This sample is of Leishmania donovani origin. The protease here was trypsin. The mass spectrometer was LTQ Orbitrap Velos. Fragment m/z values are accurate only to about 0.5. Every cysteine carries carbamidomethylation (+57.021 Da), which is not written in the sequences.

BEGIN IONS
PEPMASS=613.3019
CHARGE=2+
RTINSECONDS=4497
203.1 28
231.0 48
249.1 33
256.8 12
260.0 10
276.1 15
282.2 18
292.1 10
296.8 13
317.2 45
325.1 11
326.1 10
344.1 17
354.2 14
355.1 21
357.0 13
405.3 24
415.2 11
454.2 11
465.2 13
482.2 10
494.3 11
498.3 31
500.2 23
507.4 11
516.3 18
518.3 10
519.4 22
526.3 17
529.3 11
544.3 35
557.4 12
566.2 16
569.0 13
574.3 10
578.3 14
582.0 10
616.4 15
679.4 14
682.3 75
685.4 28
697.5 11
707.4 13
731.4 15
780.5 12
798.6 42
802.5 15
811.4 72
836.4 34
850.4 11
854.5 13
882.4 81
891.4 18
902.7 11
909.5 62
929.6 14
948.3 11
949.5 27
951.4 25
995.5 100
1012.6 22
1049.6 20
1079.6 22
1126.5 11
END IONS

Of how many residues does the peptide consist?
Number of residues: 10.

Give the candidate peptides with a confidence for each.
VMLAEYNETR (almost certain, 99%)

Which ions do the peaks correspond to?
* 276.1 = y2
* 405.3 = y3
* 519.4 = y4
* 682.3 = y5
* 811.4 = y6
* 882.4 = y7
* 995.5 = y8
* 498.3 = y8++
* 1126.5 = y9
* 231.0 = b2
* 344.1 = b3
* 415.2 = b4
* 544.3 = b5
* 707.4 = b6
* 526.3 = b5-H2O
* 203.1 = a2
* 516.3 = a5
* 679.4 = a6

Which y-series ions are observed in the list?
y2, y3, y4, y5, y6, y7, y8 and y9.